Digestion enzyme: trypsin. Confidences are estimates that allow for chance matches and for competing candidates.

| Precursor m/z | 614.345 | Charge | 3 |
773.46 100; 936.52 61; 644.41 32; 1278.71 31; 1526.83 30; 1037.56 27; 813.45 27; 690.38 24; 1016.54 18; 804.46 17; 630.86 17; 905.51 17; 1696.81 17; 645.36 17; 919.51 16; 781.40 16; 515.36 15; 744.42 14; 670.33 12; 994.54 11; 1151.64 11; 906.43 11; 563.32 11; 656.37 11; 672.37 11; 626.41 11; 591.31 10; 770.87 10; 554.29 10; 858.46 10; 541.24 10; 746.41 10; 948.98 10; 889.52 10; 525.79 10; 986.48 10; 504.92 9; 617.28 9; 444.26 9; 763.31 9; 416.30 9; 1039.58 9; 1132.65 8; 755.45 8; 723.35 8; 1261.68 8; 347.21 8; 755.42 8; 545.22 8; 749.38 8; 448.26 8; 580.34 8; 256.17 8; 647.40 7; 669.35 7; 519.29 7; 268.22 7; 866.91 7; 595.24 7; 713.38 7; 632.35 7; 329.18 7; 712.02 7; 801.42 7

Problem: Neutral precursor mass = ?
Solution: Computed: 1840.013 Da. Method: (m/z − 1.00728) × 3.

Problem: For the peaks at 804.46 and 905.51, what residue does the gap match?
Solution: The two peaks differ by 101.05; this matches threonine (T), residue mass 101.05.

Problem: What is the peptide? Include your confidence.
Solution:
1. SKVTFQLTYEEVLKR [99%]

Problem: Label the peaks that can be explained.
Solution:
m/z 416.30: y3+
m/z 515.36: y4+
m/z 519.29: y8++
m/z 525.79: b9-H2O++
m/z 563.32: b5+
m/z 626.41: y5-H2O+
m/z 630.86: y10-H2O++
m/z 644.41: y5+
m/z 713.38: y11++
m/z 755.45: y6-H2O+
m/z 773.46: y6+
m/z 804.46: b7+
m/z 813.45: y13++
m/z 905.51: b8+
m/z 936.52: y7+
m/z 1037.56: y8+
m/z 1132.65: y9-H2O+
m/z 1261.68: y10-NH3+
m/z 1278.71: y10+
m/z 1526.83: y12+

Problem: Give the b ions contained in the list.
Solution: b5, b7 and b8.